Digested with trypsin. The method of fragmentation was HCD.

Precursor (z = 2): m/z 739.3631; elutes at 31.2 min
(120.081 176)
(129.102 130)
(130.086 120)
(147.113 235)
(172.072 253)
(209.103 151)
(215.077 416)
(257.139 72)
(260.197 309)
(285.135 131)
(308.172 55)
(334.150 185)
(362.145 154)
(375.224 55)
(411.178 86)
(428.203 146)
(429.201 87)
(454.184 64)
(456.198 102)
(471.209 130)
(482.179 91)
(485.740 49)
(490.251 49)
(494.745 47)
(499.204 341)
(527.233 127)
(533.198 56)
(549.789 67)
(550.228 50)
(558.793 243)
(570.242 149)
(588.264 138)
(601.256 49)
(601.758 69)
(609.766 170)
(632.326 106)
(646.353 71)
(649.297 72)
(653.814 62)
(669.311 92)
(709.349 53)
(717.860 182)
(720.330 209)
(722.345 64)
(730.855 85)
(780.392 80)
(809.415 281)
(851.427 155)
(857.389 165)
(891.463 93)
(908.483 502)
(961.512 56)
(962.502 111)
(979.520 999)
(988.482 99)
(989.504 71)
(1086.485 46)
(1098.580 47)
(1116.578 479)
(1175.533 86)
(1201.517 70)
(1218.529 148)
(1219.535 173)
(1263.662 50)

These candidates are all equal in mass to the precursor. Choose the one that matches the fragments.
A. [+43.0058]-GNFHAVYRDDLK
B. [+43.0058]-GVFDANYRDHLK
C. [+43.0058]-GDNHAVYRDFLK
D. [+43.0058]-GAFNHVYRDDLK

Result: A, [+43.0058]-GNFHAVYRDDLK. Compare the matched b and y ions: 20 for A, 4 for B, 4 for C and 14 for D.

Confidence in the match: 99%
Labelled peaks: 979.520: y8+ | 908.483: y7+ | 1116.578: y9+ | 215.077: b2+ | 499.204: b4+ | 260.197: y2+ | 809.415: y6+ | 558.793: y9++ | 147.113: y1+ | 334.150: a3+ | 120.081: imm F | 1219.535: b10+ 13C | 609.766: b10++ | 362.145: b3+ | 209.103: HA internal | 570.242: b5+ | 1218.529: b10+ | 285.135: FH internal | 129.102: y1-H2O+ | 471.209: a4+ | 130.086: y1-NH3+ | 962.502: y8-NH3+ | 632.326: y10++ | 988.482: b8+ | 891.463: y7-NH3+ | 669.311: b6+ | 482.179: b4-NH3+ | 730.855: p-NH3++ | 257.139: FH-CO internal | 646.353: y5+ | 601.758: b10-NH3++ 13C | 549.789: y9-H2O++ | 961.512: y8-H2O+ | 308.172: HAV internal | 375.224: y3+ | 550.228: YRDD internal | 601.256: b10-NH3++ | 485.740: b8-H2O++ | 490.251: y4+ | 494.745: b8++ | 1086.485: b9-NH3+